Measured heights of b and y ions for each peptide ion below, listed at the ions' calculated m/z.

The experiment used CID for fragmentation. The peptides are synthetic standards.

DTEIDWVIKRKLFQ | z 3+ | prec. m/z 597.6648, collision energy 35
217.082   3 "b2"
346.124   5 "b3"
410.264   2 "y6 2+"
459.209   1 "b4"
466.806   3 "y7 2+"
516.340   4 "y8 2+"
574.235   2 "b5"
609.380   14 "y9 2+"
666.893   27 "y10 2+"
691.425   4 "y5"
692.883   1 "b11 2+"
723.435   67 "y11 2+"
787.956   100 "y12 2+"

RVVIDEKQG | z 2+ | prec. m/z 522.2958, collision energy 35
204.098   12 "y2"
332.193   4 "y3"
345.177   2 "y6 2+"
355.245   9 "b3"
356.703   1 "b6 2+"
394.711   1 "y7 2+"
420.751   4 "b7 2+"
444.245   14 "y8 2+"
461.235   47 "y4"
468.329   16 "b4"
484.780   30 "b8 2+"
576.262   6 "y5"
583.356   85 "b5"
689.346   2 "y6"
712.399   22 "b6"
840.494   100 "b7"
887.483   1 "y8"

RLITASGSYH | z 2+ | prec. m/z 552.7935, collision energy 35
156.077   5 "y1"
319.140   9 "y2"
383.277   4 "b3"
406.172   2 "y3"
463.194   4 "y4"
484.324   3 "b4"
621.263   2 "y6"
642.393   6 "b6"
699.415   6 "b7"
722.310   5 "y7"
786.447   24 "b8"
835.394   2 "y8"
948.479   4 "y9"
949.510   100 "b9"

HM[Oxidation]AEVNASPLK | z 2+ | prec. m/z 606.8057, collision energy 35
285.102   22 "b2"
357.250   26 "y3"
444.282   11 "y4"
485.181   11 "b4"
515.319   19 "y5"
533.753   11 "b10 2+"
538.276   22 "y10 2+"
584.250   33 "b5"
629.362   11 "y6"
698.293   7 "b6"
728.430   15 "y7"
769.330   11 "b7"
856.362   26 "b8"
857.473   26 "y8"
928.510   100 "y9"
1066.499   15 "b10"
1075.545   41 "y10"

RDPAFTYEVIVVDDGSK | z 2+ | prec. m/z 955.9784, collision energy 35
272.135   13 "b2"
291.166   35 "y3"
369.188   1 "b3"
406.193   54 "y4"
440.225   4 "b4"
490.727   9 "b8 2+"
521.220   50 "y5"
540.261   20 "b9 2+"
587.294   14 "b5"
596.803   14 "b10 2+"
620.289   69 "y6"
646.338   8 "b11 2+"
688.341   10 "b6"
695.872   2 "b12 2+"
719.357   81 "y7"
736.369   1 "y13 2+"
753.385   2 "b13 2+"
771.888   2 "y14 2+"
810.899   3 "b14 2+"
820.414   3 "y15 2+"
832.441   40 "y8"
839.410   3 "b15 2+"
851.405   14 "b7"
877.928   2 "y16 2+"
882.926   3 "b16 2+"
931.509   28 "y9"
980.447   54 "b8"
1060.552   13 "y10"
1079.516   56 "b9"
1192.600   100 "b10"
1223.615   10 "y11"
1291.668   94 "b11"
1324.663   13 "y12"
1390.737   69 "b12"
1471.731   6 "y13"
1505.763   73 "b13"
1620.790   89 "b14"
1639.821   71 "y15"
1677.812   8 "b15"
1754.848   3 "y16"
1764.844   8 "b16"